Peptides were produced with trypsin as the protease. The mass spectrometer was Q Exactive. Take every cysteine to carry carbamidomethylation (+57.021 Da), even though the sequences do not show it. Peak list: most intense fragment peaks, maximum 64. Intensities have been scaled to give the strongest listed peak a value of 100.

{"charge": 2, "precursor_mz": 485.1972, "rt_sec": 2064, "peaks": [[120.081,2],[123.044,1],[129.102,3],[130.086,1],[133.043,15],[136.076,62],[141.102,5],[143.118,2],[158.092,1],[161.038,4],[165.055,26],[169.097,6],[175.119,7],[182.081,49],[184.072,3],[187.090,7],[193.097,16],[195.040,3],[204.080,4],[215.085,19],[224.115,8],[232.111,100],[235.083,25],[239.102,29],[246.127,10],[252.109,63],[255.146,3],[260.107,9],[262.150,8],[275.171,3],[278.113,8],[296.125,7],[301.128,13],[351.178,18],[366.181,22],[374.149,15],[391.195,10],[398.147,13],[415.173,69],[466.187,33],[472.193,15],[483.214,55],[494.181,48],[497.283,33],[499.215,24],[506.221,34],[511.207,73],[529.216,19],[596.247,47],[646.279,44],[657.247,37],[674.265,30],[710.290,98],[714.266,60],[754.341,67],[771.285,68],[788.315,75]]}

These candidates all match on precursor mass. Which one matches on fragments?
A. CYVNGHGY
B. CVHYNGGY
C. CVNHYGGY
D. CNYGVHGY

Answer: C

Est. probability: 0.99
Marked peaks: a1 (133.043) | Y immonium (136.076) | y1 (182.081) | int(NH-CO) (224.115) | a2 (232.111) | y2 (239.102) | int(NH) (252.109) | b2 (260.107) | y3-H2O (278.113) | y3 (296.125) | int(HY) (301.128) | int(VNH) (351.178) | b3 (374.149) | int(NHY) (415.173) | int(NHYG) (472.193) | a4 (483.214) | b4-NH3 (494.181) | b4 (511.207) | y5 (596.247) | b5-NH3 (657.247) | y6 (710.290) | b6-NH3 (714.266) | b7-NH3 (771.285) | b7 (788.315)